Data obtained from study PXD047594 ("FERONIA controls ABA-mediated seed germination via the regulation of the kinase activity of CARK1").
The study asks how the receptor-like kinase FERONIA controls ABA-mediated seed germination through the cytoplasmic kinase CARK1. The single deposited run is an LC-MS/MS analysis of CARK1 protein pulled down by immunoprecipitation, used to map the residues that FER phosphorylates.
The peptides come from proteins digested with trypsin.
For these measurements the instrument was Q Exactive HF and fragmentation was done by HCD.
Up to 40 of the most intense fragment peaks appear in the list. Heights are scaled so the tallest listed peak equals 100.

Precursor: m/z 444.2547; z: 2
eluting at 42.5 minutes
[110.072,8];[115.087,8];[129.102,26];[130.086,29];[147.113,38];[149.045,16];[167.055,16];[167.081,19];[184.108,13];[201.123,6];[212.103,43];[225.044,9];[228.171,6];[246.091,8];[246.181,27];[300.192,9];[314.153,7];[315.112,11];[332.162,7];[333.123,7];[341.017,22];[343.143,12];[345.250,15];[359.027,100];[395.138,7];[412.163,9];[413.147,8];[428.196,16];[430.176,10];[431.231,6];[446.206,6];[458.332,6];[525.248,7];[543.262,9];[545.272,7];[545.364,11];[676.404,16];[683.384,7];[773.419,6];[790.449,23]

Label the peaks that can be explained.
y1-H2O = 129.10 | y1-NH3 = 130.09 | y1 = 147.11 | a2 = 184.11 | internal SI = 201.12 | b2 = 212.10 | y2-H2O = 228.17 | internal NM = 246.09 | y2 = 246.18 | internal SIV = 300.19 | internal MSI-H2O = 314.15 | internal NMS-H2O = 315.11 | internal MSI = 332.16 | internal NMS = 333.12 | b3 = 343.14 | y3 = 345.25 | b4-H2O = 412.16 | b4-NH3 = 413.15 | b4 = 430.18 | internal MSIV = 431.23 | internal NMSI = 446.21 | y4 = 458.33 | b5-H2O = 525.25 | b5 = 543.26 | y5 = 545.36 | y6 = 676.40 | y7-NH3 = 773.42 | y7 = 790.45

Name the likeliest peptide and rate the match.
PNMSIVVK (confident)

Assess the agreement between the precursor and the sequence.
m/z (calc) = 444.2546; error = +0.3 ppm.

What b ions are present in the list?
b2, b3, b4 and b5.

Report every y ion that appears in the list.
y1, y2, y3, y4, y5, y6 and y7.